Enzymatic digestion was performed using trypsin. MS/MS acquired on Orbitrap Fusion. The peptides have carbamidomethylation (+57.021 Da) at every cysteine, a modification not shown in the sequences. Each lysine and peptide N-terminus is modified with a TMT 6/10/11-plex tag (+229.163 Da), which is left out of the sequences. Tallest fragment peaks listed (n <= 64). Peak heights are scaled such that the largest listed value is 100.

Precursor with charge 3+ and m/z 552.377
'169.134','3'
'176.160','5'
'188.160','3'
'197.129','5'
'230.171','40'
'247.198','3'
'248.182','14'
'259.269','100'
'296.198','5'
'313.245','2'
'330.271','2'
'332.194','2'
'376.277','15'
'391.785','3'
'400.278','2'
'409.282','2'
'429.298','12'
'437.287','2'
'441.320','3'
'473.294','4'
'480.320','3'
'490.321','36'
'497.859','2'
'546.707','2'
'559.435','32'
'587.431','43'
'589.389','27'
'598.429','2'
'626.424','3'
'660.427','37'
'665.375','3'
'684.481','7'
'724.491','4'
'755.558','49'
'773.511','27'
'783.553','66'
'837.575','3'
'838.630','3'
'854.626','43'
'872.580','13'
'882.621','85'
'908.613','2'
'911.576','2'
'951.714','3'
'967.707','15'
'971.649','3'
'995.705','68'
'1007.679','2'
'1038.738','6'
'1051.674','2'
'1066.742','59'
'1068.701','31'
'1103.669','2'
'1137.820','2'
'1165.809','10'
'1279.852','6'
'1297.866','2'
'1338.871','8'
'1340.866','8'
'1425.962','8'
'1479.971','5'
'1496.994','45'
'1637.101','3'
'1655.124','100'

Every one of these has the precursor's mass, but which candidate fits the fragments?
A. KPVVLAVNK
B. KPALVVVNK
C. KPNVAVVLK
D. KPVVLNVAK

A

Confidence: very high, 99%
Annotated peaks:
169.134,PV-CO internal
197.129,PV internal
230.171,tag ion
296.198,PVV internal
376.277,y1
409.282,PVVL internal
473.294,y2-NH3
480.320,PVVLA internal
490.321,y2
546.707,precursor-NH3+++
559.435,a1
587.431,b1
589.389,y3
660.427,y4
684.481,b2
755.558,a3
773.511,y5
783.553,b3
854.626,a4
872.580,y6
882.621,b4
967.707,a5
971.649,y7
995.705,b5
1051.674,y8-NH3
1066.742,b6
1068.701,y8
1137.820,a7
1165.809,b7
1279.852,b8
1655.124,precursor